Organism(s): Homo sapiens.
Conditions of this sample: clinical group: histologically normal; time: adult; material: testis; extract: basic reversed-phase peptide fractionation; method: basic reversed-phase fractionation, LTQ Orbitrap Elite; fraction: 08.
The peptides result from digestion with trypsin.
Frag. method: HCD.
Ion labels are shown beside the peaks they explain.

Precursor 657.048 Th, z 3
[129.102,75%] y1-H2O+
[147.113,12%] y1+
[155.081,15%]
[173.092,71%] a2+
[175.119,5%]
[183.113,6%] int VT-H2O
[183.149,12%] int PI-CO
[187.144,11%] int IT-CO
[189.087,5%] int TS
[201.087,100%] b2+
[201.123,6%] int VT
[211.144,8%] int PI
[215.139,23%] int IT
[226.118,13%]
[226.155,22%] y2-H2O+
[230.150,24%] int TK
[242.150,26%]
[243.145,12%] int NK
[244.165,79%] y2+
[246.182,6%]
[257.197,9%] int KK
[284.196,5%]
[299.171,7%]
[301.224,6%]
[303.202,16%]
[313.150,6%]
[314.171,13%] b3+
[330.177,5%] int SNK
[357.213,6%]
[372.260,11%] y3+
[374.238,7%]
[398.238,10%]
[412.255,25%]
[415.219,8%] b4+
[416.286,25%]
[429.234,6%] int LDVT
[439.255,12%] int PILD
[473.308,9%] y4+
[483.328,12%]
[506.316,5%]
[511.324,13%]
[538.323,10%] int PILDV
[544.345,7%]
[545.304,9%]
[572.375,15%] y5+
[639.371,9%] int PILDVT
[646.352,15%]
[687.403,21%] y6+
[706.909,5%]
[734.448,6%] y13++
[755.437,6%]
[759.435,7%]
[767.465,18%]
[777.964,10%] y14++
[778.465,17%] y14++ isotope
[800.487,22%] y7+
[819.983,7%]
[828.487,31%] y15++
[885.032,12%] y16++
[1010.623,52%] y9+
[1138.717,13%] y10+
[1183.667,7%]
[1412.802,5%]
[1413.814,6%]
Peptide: AEITSSNKKPILDVTKPK (almost certain)
Modified residues: none
Formula: C87H153N23O28
Calculated mass: 1968.1255 Da
Explained intensity: 71%
Bond coverage: 13 of 17
Residues whose order the peaks leave open: A1-E2, S6-K8, P10-I11